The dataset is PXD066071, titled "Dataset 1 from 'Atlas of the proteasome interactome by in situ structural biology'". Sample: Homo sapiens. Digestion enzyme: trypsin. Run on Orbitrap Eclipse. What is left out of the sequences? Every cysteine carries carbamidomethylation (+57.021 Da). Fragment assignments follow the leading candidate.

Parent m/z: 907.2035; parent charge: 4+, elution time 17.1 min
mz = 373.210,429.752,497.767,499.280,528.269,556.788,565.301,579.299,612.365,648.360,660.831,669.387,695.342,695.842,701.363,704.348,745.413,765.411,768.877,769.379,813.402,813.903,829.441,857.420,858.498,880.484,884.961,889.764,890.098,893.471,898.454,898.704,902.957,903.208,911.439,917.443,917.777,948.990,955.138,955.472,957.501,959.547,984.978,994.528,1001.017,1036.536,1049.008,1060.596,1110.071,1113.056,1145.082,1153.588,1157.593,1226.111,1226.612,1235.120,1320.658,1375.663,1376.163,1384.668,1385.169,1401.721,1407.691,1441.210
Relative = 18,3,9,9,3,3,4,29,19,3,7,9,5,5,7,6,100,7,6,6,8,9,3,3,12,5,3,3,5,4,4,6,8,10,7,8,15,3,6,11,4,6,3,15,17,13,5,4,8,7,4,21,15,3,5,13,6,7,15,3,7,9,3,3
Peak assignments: [(648.360, "y6"), (745.413, "y7 +P"), (373.210, "y7²⁺"), (858.498, "y8 +I"), (429.752, "y8²⁺"), (959.547, "y9 +T"), (1060.596, "y10 +T"), (1401.721, "y13 +PED"), (701.363, "y13²⁺"), (765.411, "y14²⁺ +K"), (829.441, "y15²⁺ +Q"), (893.471, "y16²⁺ +Q"), (957.501, "y17²⁺ +Q"), (1001.017, "y18²⁺ +S"), (1036.536, "y19²⁺ +A"), (1110.071, "y20²⁺ +F"), (1153.588, "y21²⁺ +S"), (1235.120, "y22²⁺ +Y"), (499.280, "b4"), (612.365, "b5 +L"), (669.387, "b6 +G"), (880.484, "b8 +PN"), (994.528, "b9 +N"), (497.767, "b9²⁺"), (1157.593, "b10 +Y"), (579.299, "b10²⁺"), (1320.658, "b11 +Y"), (660.831, "b11²⁺"), (1407.691, "b12 +S"), (704.348, "b12²⁺"), (813.402, "b14²⁺ +FA"), (984.978, "b17²⁺ +SQQ"), (1049.008, "b18²⁺ +Q"), (1113.056, "b19²⁺ +K"), (1226.111, "b21²⁺ +PE"), (889.764, "b23³⁺ +DT"), (1384.668, "b24²⁺ +T"), (1441.210, "b25²⁺ +I"), (884.961, "y16-NH3²⁺"), (948.990, "y17-NH3²⁺"), (1145.082, "y21-NH3²⁺"), (1226.612, "y22-NH3²⁺"), (695.342, "b12-H2O²⁺"), (695.842, "b12-NH3²⁺"), (768.877, "b13-H2O²⁺"), (1375.663, "b24-H2O²⁺"), (1376.163, "b24-NH3²⁺"), (902.957, "p-NH3⁴⁺"), (528.269, "internal PSTEL"), (769.379, "b13-H2O²⁺ isotope"), (813.903, "b14²⁺ isotope"), (890.098, "b23³⁺ isotope"), (903.208, "p-NH3⁴⁺ isotope"), (1385.169, "b24²⁺ isotope")]
ID: RGWVLGPNNYYSFASQQQKPEDTTIPSTELAK - 0.99
Modified residues: none; Protein match: 26S proteasome non-ATPase regulatory subunit 8 (PSMD8, P48556); Protein positions: 306-337; Species: Homo sapiens; Stretches of unproven order: R1-V4, P7-N8, P20-E21, S27-K32